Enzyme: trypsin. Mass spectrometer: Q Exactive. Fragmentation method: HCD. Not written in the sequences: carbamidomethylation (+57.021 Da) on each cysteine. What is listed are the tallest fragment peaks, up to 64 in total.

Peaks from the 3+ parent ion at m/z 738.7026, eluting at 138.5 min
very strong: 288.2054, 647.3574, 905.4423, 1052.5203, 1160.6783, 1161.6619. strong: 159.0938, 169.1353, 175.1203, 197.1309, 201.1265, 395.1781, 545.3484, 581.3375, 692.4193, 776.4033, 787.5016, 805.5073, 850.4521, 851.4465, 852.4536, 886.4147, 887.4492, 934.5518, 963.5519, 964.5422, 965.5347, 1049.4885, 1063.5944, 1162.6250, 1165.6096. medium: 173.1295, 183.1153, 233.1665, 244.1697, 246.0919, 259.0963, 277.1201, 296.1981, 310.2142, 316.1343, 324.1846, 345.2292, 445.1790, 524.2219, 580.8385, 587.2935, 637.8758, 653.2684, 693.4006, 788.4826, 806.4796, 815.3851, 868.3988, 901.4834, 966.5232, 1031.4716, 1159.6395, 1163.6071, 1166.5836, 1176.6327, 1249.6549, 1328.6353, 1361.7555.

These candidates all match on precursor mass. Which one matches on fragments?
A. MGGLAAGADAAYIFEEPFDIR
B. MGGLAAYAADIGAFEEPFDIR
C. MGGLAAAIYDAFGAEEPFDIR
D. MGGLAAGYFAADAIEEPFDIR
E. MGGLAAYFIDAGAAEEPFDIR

Candidate A. b and y ions that find a matching peak: 13 for A, 8 for B, 7 for C, 8 for D and 7 for E.

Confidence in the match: very strong
Marked peaks:
y8: 1052.5203
y5: 647.3574
y2: 288.2054
y7: 905.4423
y6: 776.4033
b11: 886.4147
b12: 1049.4885
y9: 1165.6096
y1: 175.1203
y7-H2O: 887.4492
b10: 815.3851
b3: 246.0919
b12-H2O: 1031.4716
y5++: 324.1846
y10: 1328.6353
b11-H2O: 868.3988